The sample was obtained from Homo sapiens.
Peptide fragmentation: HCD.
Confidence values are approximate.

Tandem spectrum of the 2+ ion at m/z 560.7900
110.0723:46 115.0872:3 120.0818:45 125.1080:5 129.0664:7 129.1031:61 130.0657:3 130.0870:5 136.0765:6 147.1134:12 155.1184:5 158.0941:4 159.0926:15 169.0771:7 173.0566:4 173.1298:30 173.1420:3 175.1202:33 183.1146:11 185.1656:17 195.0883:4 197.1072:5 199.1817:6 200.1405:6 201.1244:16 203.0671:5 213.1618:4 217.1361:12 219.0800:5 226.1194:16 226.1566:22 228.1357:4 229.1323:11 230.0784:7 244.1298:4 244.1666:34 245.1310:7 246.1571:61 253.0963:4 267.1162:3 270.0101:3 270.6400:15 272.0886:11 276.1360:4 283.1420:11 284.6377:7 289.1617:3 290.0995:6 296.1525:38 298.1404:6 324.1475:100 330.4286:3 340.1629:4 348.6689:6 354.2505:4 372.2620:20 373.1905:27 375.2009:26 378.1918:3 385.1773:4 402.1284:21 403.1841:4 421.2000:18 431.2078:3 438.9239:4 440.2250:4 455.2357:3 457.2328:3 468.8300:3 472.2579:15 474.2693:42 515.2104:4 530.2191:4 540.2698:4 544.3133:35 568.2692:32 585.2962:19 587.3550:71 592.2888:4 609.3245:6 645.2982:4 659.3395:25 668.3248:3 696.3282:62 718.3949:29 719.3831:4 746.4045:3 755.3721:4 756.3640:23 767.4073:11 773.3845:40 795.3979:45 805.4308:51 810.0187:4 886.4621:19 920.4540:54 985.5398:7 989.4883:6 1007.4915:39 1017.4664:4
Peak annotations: 158.0941: y1-NH3; 173.1298: a2; 175.1202: y1; 183.1146: b2-H2O; 201.1244: b2; 229.1323: y2-NH3; 246.1571: y2; 272.0886: internal-SDS-H2O; 290.0995: internal-SDS; 298.1404: b3-H2O; 375.2009: y3; 385.1773: b4-H2O; 403.1841: b4; 474.2693: y4; 587.3550: y5; 718.3949: y6; 805.4308: y7; 920.4540: y8; 1007.4915: y9
Best match: LSDSMLVEAR, probability 99%
PTMs: none | Theoretical neutral mass: 1119.5594 Da | Protein's organism: Homo sapiens | Order not shown by the fragments: none